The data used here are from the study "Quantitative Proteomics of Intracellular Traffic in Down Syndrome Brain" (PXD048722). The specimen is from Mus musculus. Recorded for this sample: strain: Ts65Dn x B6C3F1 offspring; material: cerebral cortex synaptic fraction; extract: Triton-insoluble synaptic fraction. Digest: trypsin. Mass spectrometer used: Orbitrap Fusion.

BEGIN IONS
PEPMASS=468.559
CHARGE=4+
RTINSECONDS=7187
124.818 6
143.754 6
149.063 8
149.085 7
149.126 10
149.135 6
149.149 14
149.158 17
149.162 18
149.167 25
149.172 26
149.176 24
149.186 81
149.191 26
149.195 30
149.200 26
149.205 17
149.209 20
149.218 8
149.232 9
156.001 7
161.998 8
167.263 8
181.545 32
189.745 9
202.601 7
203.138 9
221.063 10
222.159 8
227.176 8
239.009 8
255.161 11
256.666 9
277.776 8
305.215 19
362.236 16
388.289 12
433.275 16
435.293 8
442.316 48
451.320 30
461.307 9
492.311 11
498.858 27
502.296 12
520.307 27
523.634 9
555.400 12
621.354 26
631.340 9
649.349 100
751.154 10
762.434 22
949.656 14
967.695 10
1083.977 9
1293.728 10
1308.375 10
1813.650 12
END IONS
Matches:
* (tmtpro)-GASEIILK(tmtpro)K(tmtpro) | tentative
* (tmtpro)-GASEILLK(tmtpro)K(tmtpro) | tentative
Marked peaks for the leading candidate:
cleaved tag 305.22
b1+ 362.24
b2+ 433.28
y2++ 442.32
y1+ 451.32
a3+ 492.31
y3++ 498.86
b3-H2O+ 502.30
b3+ 520.31
y4++ 555.40
a4+ 621.35
b4-H2O+ 631.34
b4+ 649.35
b5+ 762.43